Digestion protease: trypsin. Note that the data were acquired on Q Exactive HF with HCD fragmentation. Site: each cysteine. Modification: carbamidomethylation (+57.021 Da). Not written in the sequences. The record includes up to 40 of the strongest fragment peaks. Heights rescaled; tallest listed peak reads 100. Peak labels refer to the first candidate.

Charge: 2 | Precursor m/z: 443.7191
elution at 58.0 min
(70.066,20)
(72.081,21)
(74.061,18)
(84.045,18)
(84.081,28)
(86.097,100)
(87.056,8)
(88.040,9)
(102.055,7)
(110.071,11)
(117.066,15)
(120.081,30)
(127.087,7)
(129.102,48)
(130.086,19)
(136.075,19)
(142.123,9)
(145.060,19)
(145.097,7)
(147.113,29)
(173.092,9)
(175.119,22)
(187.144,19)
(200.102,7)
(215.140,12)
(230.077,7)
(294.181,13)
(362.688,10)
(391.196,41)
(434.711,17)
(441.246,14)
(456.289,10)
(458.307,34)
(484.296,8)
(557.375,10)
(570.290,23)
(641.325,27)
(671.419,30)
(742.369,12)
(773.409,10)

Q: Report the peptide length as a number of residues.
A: The peptide is 8 residues long.

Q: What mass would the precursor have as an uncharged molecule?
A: 885.424 Da = 2 × (m/z − 1.00728).

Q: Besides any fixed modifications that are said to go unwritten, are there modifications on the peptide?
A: No, nothing to report.

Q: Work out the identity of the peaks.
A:
147.113: y1
294.181: y2
441.246: y3
570.290: y4
641.325: y5
742.369: y6
145.060: b2
129.102: y1-H2O
130.086: y1-NH3
362.688: y6-H2O^2
391.196: y7-H2O^2
117.066: a2
434.711: precursor-H2O^2
74.061: Imm-T
84.045: Imm-E-H2O
84.081: Imm-K-NH3
102.055: Imm-E
120.081: Imm-F

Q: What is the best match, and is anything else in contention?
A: SGTAEFFK (0.99)

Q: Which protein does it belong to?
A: Chaperone protein HtpG (htpG, A0AAE4Q026, Shewanella xiamenensis), residues 100 to 107.